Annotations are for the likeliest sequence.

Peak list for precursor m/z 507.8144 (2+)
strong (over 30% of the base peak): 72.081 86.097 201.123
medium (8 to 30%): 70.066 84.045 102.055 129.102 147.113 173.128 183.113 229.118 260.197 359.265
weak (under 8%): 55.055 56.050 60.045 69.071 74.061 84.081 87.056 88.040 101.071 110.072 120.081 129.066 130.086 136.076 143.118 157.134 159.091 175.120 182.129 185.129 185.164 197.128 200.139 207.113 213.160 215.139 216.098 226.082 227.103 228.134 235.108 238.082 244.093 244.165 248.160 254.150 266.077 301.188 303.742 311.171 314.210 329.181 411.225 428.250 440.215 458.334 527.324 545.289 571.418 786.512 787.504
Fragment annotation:
y1 147.113
y2 260.197
y3 359.265
y4 458.334
y5 571.418
y7 786.512
b2 229.118
y1-H2O 129.102
y1-NH3 130.086
a2 201.123
int(LV-CO) 185.164
int(TL-H2O) 197.128
int(LV) 213.160
int(TL) 215.139
int(NT) 216.098
int(EN-H2O) 226.082
int(EN) 244.093
int(NTL-H2O) 311.171
int(TLV) 314.210
int(NTL) 329.181
int(NTLV) 428.250
imm(V) 72.081
imm(T) 74.061
imm(E-H2O) 84.045
imm(K-NH3) 84.081
imm(L/I) 86.097
imm(N) 87.056
imm(E) 102.055
Interpretation: VENTLVVLK [almost certain, 99%]
Modified residues: none
Elemental formula: C46H83N11O14
Calculated mass: 1013.6121 Da
Error: +2.1 ppm
Intensity explained: 73%
Bonds covered: 6 of 8
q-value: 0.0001
Observed mass: 1013.614 Da

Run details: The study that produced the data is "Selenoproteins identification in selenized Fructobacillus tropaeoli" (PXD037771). Species sampled: Fructobacillus tropaeoli. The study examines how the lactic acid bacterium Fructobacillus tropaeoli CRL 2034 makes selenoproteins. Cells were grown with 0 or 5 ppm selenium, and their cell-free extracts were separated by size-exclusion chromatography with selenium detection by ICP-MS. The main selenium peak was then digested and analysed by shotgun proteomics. The sample: strain: CRL 2034; material: cell-free extract; medium: MRSf; time: 24 h growth; extract: size-exclusion chromatography selenium peak fraction, trypsin digest. Proteins were subjected to digestion with trypsin. Spectra were recorded on Q Exactive HF using HCD fragmentation.